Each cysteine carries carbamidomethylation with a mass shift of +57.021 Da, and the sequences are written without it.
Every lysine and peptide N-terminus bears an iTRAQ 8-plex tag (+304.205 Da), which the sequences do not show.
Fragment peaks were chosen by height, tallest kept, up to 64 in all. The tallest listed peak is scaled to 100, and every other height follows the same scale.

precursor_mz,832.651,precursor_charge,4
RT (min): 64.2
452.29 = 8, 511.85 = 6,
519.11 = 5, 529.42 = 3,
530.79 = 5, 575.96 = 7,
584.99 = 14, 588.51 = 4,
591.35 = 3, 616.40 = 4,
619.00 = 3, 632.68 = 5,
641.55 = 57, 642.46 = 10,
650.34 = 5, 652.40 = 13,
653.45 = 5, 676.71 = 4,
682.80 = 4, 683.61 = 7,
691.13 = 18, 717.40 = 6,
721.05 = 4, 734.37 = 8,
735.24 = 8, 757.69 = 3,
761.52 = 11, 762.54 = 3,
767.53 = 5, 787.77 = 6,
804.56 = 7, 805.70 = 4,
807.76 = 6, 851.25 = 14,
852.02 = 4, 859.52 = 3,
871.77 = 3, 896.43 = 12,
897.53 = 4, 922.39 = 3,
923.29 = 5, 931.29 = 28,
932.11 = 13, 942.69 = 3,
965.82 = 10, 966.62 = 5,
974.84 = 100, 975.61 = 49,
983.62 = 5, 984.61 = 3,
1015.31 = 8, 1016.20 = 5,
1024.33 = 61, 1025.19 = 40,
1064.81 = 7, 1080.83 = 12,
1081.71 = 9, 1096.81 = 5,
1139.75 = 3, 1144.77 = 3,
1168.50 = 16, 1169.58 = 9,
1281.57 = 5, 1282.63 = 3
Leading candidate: M[+15.9949]TVDESGQLVSCSM[+15.9949]DDTVRYTNLTLR - very high, 99%
Modified residues: oxidation on M1 and oxidation on M14 | Chemical formula: C129[13C]7H227N38[15N]O51S3 | Cleavages seen: 12 of 25 | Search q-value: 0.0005 | Protein: WD repeat-containing protein 1 (Wdr1, Q5RKI0) | Position in protein: 371-396 | Measured neutral mass: 3326.575 Da | Stretches of unproven order: T2-V3, S11-C12, S13-Y20, N22-R26
Fragment matches:
b(1) 452.29
b(8)^2 584.99
y(5) 616.40
b(9)^2 641.55
b(3) 652.40
b(3) iso1 653.45
b(10)^2 691.13
y(6) 717.40
b(11)^2 or y(12)^2 734.37
b(4) 767.53
y(14)^2 851.25
b(5) 896.43
b(5) iso1 897.53
y(15)^2 or b(14)^2 931.29
y(16)^2 974.84
b(6) 983.62
b(6) iso1 984.61
y(17)^2 1024.33
y(18)^2 1080.83
y(19)^2 1144.77
b(8) 1168.50
b(8) iso1 1169.58
b(9) 1281.57
b(9) iso1 1282.63

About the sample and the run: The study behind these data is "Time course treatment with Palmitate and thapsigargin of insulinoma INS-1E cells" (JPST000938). Species of origin: Rattus rattus. Conditions of this sample: material: INS-1E insulinoma cells; strain: INS-1E. Protease for the digest: trypsin. Instrument = LTQ Orbitrap Velos; fragmentation = CID. Low-resolution MS/MS; allow 0.5 m/z on fragment masses.